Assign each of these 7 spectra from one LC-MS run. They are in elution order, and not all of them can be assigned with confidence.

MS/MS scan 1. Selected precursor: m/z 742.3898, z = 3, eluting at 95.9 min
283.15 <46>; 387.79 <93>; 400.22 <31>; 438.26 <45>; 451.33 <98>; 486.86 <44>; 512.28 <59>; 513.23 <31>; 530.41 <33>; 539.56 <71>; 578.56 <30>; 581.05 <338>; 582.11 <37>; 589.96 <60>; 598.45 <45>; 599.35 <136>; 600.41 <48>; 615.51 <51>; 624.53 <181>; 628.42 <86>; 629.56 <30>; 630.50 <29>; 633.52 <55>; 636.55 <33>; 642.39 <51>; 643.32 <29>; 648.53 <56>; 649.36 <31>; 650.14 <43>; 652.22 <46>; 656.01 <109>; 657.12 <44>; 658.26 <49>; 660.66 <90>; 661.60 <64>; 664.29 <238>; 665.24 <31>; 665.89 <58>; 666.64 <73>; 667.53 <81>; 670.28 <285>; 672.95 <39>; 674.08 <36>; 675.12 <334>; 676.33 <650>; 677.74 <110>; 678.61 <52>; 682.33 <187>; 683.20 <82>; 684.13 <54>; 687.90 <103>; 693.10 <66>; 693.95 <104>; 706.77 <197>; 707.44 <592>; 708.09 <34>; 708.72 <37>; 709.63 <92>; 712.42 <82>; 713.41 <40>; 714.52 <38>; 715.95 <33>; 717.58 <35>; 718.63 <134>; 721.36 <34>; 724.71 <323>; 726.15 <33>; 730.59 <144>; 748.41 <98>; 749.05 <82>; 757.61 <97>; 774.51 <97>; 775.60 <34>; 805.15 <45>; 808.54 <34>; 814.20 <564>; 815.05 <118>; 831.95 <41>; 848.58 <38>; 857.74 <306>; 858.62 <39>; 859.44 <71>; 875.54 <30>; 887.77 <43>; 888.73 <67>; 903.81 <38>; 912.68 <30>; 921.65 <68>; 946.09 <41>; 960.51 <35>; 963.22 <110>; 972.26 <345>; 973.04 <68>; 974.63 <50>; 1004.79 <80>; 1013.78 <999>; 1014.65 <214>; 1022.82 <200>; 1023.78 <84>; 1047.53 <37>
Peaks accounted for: 1013.78 b17-18^2+, 814.20 b13^2+, 972.26 b16^2+, 581.05 b9-18^2+, 675.12 b11-18^2+, 857.74 b14^2+, 1022.82 b17^2+, 624.53 b10-18^2+, 599.35 y5, 963.22 b16-18^2+, 748.41 b12-18^2+, 757.61 b12^2+, 774.51 b5, 712.42 y6, 859.44 y7, 512.28 y4, 600.41 y5 M+1, 283.15 y2, 713.41 y6 M+1, 1047.53 y9, 960.51 y8, 775.60 b5 M+1, 875.54 b6
Likeliest peptide: (+304.21)-AVSLVTDSTSTFLSQTTY 0.90
Formula: C92[13C]7H158N20[15N]2O35; Theoretical neutral mass: 2224.1435 Da; Mass error: +1.8 ppm; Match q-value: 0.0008; Order not shown by the fragments: A1-V5, D7-T9, Q15-T16

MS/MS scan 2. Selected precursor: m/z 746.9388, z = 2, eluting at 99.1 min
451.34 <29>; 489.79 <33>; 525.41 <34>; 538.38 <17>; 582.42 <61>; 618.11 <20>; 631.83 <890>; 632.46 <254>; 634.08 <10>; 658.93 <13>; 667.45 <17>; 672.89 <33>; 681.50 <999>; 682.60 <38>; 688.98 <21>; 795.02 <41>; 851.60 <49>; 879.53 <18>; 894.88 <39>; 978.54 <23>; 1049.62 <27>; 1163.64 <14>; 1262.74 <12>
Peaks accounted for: 851.60 a5, 1049.62 b7, 978.54 b6, 879.53 b5, 1163.64 b8, 1262.74 b9
Likeliest peptide: (+304.21)-AFVEQVANVVL 0.90
Formula: C63[13C]7H114N14[15N]2O19; Theoretical neutral mass: 1491.8622 Da; Mass error: +0.6 ppm; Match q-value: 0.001; Order not shown by the fragments: A1-Q5, V10-L11

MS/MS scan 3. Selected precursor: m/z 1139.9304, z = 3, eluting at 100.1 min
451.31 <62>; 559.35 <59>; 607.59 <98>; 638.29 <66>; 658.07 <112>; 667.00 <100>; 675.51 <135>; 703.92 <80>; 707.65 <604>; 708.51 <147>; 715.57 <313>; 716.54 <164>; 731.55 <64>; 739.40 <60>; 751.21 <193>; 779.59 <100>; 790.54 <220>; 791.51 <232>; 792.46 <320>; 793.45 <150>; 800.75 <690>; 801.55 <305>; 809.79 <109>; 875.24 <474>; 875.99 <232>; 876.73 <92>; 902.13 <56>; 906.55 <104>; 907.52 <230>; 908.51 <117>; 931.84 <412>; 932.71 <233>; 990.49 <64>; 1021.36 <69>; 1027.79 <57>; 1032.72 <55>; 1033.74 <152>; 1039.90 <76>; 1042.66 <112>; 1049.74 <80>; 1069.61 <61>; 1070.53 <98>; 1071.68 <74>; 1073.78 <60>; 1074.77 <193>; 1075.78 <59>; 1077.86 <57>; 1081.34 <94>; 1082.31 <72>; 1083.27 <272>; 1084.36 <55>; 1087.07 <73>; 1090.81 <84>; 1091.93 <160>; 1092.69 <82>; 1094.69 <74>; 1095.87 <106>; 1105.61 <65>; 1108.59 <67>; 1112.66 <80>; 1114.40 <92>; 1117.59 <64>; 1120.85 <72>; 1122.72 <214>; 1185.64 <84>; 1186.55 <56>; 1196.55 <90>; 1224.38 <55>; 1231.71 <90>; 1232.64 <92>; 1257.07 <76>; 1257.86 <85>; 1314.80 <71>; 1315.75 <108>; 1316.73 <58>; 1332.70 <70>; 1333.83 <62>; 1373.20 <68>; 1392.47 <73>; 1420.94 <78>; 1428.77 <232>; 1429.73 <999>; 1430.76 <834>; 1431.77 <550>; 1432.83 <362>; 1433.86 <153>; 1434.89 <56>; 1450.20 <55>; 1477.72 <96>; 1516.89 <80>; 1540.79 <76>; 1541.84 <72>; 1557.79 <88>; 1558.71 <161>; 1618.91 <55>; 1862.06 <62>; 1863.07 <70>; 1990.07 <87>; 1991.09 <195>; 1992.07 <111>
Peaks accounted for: 800.75 b14-18^2+, 875.24 b15^2+, 931.84 b16^2+, 791.51 y4, 1428.77 y9, 790.54 b5, 751.21 b13-18^2+, 675.51 b4, 809.79 b14^2+, 906.55 y5, 1231.71 b10, 1990.07 b17, 1332.70 b11, 1863.07 b16 M+1, 1117.59 b19^2+, 1862.06 b16, 451.31 y1, 1333.83 b11 M+1, 1069.61 y6
Likeliest peptide: (+304.21)-SGIIDPGSTVTVSVMLQPFDYDPNEK(+304.21) 0.90
Formula: C140[13C]14H243N31[15N]4O49S; Theoretical neutral mass: 3416.7671 Da; Mass error: +0.7 ppm; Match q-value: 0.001; Order not shown by the fragments: S1-I4, P6-V10, V12-V14, P18-F19, P23-E25

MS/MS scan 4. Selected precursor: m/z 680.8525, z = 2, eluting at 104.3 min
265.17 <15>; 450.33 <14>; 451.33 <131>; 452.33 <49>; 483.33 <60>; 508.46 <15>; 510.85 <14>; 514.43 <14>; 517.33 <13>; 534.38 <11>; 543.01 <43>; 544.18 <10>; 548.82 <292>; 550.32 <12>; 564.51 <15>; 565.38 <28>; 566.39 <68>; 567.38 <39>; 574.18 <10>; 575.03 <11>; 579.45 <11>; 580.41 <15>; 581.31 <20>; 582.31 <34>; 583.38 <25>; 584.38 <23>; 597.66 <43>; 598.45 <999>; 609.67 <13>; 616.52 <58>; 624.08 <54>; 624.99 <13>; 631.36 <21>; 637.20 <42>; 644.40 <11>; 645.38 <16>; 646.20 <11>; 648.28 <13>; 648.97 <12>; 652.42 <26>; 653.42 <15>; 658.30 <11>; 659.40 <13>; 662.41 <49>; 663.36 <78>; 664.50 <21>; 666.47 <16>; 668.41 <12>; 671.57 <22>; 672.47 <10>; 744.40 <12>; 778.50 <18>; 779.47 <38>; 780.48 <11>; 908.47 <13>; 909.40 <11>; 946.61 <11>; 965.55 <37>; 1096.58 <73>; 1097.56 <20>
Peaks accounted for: 548.82 b7^2+, 1096.58 b7, 566.39 b2-17, 452.33 b1, 662.41 b3-18, 779.47 b4, 965.55 b6, 582.31 y5, 565.38 b2-18, 652.42 a3, 583.38 b2, 1097.56 b7 M+1, 780.48 b4 M+1
Likeliest peptide: (+304.21)-FMPVEGMVF 0.90
Formula: C58[13C]7H98N10[15N]2O15S2; Theoretical neutral mass: 1359.6892 Da; Mass error: +0.9 ppm; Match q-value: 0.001; Order not shown by the fragments: P3-V4, E5-G6, V8-F9

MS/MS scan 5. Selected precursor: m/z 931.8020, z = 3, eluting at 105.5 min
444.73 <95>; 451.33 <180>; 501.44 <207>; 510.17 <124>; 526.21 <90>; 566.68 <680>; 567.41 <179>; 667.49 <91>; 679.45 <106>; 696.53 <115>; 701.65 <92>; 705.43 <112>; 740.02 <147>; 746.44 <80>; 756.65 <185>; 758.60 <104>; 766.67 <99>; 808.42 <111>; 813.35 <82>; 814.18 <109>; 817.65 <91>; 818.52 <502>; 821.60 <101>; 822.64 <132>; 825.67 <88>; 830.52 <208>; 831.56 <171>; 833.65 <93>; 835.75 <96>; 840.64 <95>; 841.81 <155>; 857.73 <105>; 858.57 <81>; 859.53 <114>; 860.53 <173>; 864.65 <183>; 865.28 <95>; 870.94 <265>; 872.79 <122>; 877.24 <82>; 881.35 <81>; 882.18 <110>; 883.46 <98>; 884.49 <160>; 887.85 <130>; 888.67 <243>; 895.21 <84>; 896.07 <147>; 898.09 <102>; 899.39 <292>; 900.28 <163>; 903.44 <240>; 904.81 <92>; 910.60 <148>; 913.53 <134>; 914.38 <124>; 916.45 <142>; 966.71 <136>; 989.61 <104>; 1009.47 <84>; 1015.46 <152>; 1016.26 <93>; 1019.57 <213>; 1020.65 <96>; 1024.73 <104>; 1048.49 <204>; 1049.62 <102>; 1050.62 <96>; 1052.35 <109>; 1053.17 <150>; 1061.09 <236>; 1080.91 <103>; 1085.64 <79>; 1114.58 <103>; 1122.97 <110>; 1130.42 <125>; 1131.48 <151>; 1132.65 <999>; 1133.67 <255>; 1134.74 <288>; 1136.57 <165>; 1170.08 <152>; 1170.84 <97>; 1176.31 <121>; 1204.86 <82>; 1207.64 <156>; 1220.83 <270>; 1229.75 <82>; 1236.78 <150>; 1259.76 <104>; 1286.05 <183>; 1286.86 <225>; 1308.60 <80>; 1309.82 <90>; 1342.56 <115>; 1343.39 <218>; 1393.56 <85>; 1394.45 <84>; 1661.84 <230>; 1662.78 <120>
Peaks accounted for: 1132.65 b9, 566.68 b9^2+, 1134.74 b20^2+, 1220.83 b22^2+, 1133.67 b9 M+1, 1061.09 b19^2+, 1661.84 y16, 1286.86 b11, 1019.57 b8, 1170.08 b21^2+, 916.45 y9, 1662.78 y16 M+1, 859.53 y8, 1020.65 b8 M+1, 526.21 y5, 1229.75 b10
Likeliest peptide: (+304.21)-LGGSAESLIPGFQSTQGDAFATTSF 0.90
Formula: C118[13C]7H190N28[15N]2O42; Theoretical neutral mass: 2792.3829 Da; Mass error: +0.4 ppm; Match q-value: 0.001; Order not shown by the fragments: L1-L8, F12-Q16, D18-A19, T23-F25

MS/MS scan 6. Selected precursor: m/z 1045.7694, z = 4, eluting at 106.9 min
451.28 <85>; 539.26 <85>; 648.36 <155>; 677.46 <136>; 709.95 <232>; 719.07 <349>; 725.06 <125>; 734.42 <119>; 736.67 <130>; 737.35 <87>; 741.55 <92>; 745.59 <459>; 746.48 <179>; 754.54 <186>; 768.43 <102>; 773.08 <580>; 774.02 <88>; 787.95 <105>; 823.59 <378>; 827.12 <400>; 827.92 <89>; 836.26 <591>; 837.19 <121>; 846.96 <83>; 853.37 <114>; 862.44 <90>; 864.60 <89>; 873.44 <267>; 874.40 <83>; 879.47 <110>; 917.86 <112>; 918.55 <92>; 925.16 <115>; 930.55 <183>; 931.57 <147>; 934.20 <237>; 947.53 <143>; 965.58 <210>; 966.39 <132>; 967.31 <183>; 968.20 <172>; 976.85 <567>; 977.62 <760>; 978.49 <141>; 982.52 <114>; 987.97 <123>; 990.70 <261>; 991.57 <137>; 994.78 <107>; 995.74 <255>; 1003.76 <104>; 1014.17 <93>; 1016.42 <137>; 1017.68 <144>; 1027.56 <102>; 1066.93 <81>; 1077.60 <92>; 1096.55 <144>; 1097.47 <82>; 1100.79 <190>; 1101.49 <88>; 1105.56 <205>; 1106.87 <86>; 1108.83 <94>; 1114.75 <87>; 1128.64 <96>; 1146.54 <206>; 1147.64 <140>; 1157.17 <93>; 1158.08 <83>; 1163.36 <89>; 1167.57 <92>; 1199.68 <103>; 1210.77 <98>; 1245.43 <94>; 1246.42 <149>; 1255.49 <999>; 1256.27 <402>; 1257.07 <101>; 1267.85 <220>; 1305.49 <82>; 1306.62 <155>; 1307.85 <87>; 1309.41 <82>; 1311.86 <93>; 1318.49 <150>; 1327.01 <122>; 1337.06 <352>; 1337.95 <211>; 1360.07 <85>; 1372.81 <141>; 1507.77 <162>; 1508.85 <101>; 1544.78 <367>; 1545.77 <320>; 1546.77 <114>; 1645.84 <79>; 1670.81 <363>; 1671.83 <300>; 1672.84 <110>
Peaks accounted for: 1255.49 y22^2+, 773.08 y13^2+, 823.59 y14^2+, 1544.78 y13, 1670.81 b14, 1337.06 y23^2+, 719.07 b12^2+, 1671.83 b14 M+1, 990.70 y8 or b17^2+, 1267.85 b22^2+, 1146.54 y10, 1100.79 y19^2+, 930.55 b7, 1507.77 b13, 648.36 y5, 1147.64 y10 M+1, 677.46 b4, 734.42 b5, 1508.85 b13 M+1, 1128.64 y10-18, 1157.17 y20^2+, 1077.60 b8, 862.44 y7, 1645.84 y14
Likeliest peptide: (+304.21)-SN(+0.98)GLGPVM(+15.99)SGNTAYPVISC(+57.02)PPLTPDWGVQDVWSSLR isolated at M+1 0.80

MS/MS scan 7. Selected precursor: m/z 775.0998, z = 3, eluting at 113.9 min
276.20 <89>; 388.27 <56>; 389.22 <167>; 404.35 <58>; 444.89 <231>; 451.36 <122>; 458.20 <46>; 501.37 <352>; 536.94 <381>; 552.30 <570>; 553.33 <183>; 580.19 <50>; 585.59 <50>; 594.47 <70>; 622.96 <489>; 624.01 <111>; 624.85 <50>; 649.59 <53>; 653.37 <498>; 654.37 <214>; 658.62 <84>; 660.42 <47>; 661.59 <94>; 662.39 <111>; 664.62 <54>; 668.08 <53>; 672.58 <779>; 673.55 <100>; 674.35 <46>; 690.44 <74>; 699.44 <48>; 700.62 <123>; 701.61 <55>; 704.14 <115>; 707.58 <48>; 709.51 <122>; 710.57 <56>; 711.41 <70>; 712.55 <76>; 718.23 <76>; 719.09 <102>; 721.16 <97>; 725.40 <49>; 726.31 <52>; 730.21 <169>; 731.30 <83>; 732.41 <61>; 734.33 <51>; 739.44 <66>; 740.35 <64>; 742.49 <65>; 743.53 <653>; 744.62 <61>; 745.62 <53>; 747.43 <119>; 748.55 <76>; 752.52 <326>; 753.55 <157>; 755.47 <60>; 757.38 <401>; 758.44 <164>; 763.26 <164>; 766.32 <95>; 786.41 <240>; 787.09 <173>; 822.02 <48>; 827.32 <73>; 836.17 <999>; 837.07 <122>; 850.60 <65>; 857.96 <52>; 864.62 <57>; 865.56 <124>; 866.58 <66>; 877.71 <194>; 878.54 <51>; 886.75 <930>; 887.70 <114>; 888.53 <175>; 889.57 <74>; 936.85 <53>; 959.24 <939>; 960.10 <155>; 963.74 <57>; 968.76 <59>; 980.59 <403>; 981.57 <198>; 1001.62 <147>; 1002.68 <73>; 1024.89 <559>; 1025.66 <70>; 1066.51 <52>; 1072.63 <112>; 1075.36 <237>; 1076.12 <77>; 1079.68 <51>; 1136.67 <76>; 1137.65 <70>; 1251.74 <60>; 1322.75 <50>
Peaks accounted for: 836.17 b13^2+, 959.24 b15-18^2+, 886.75 b14^2+, 672.58 b10^2+, 552.30 y4, 1024.89 b16^2+, 653.37 y5, 622.96 b9^2+, 980.59 y8, 757.38 b4-18, 536.94 b7^2+, 501.37 b6^2+, 752.52 y6, 786.41 b12^2+, 1075.36 b17^2+, 444.89 b5^2+, 654.37 y5 M+1, 981.57 y8 M+1, 877.71 b14-18^2+, 553.33 y4 M+1, 888.53 b5, 730.21 b11^2+, 389.22 y3, 753.55 y6 M+1, 1001.62 b6, 865.56 y7, 709.51 y13-18^2+, 747.43 a4, 1072.63 b7, 276.20 y2, 1136.67 y10, 889.57 b5 M+1, 1002.68 b6 M+1, 1137.65 y10 M+1, 866.58 y7 M+1, 1251.74 y11, 404.35 b1, 1079.68 y9, 1322.75 y12
Likeliest peptide: (+304.21)-VQENLLAN(+0.98)GVDLVTYITR 0.98
Formula: C97[13C]7H172N24[15N]2O33; Theoretical neutral mass: 2322.2756 Da; Mass error: +0.9 ppm; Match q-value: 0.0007; Order not shown by the fragments: Q2-L5

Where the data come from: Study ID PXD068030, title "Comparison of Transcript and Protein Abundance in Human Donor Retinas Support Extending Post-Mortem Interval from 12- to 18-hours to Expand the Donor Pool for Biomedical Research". Species of origin: Homo sapiens. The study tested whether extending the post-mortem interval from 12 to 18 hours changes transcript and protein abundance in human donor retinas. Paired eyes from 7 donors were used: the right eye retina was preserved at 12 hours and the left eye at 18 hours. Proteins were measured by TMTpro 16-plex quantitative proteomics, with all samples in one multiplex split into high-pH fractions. Conditions of this sample: material: retina (macular punch inferior to fovea); mixed in multiplex: post-mortem interval 12 h and 18 h, 7 donors; fraction: high pH fraction 29% acetonitrile. Digestion: trypsin. Fragmentation by CID; spectra measured on Orbitrap Eclipse. The fragment scans are low resolution (about ±0.5 m/z).